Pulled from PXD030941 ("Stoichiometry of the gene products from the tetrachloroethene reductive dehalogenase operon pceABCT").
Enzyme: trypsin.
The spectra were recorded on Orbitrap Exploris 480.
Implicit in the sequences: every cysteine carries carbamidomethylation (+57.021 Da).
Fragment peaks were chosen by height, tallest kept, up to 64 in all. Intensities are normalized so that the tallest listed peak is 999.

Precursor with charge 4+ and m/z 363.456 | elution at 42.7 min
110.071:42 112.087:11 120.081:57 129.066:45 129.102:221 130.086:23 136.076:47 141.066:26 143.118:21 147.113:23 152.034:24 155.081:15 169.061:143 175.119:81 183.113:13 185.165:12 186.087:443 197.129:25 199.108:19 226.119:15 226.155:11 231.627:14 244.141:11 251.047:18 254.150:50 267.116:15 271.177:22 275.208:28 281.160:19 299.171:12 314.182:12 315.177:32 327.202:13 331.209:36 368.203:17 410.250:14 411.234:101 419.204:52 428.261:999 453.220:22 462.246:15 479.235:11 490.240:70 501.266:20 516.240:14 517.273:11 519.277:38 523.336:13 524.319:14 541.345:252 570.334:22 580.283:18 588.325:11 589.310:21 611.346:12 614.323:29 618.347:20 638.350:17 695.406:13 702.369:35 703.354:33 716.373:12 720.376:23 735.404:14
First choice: QLHGAVNLVEDKK
Assignment confidence: 90%
PTMs: none | Monoisotopic mass: 1449.7940 Da | Measured neutral mass: 1449.795 Da
Fragment assignments: y1 (147.113); y2 (275.208); y4 (519.277); y5 (618.347); b7 (720.376); y1-H2O (129.102); y1-NH3 (130.086); y4-H2O (501.266); b4-NH3 (419.204); b5-NH3 (490.240); b6-H2O (588.325); b6-NH3 (589.310); b7-H2O (702.369); b7-NH3 (703.354); b11-NH3²⁺ (580.283); Imm-H (110.071)